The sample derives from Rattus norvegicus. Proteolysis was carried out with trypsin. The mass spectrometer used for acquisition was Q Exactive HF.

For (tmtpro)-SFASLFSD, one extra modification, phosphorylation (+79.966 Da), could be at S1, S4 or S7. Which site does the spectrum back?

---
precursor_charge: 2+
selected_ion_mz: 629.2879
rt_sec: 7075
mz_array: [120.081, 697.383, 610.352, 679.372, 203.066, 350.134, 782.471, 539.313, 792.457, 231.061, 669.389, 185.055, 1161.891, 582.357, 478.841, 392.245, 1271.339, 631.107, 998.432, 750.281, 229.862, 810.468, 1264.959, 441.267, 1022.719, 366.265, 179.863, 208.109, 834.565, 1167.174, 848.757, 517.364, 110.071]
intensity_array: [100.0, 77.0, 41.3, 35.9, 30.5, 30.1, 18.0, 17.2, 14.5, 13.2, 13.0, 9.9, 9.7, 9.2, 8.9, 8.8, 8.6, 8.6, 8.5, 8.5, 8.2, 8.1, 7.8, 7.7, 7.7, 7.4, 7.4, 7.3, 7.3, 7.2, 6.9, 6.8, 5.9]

The site turns out to be S7: (tmtpro)-SFASLFS(ph)D. A modification at S7 accounts for b4+ at 697.383 and b5+ at 810.468, whereas one at S4 does not. S7, not S1, is consistent with b2+ at 539.313, b3+ at 610.352 and b4+ at 697.383.

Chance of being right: 0.99
Interpreted peaks:
| m/z | ion |
|---|---|
| 120.081 | F immonium |
| 203.066 | y2-H3PO4+ |
| 350.134 | y3-H3PO4+ |
| 392.245 | b1+ |
| 539.313 | b2+ |
| 582.357 | a3+ |
| 610.352 | b3+ |
| 669.389 | a4+ |
| 679.372 | b4-H2O+ |
| 697.383 | b4+ |
| 782.471 | a5+ |
| 792.457 | b5-H2O+ |
| 810.468 | b5+ |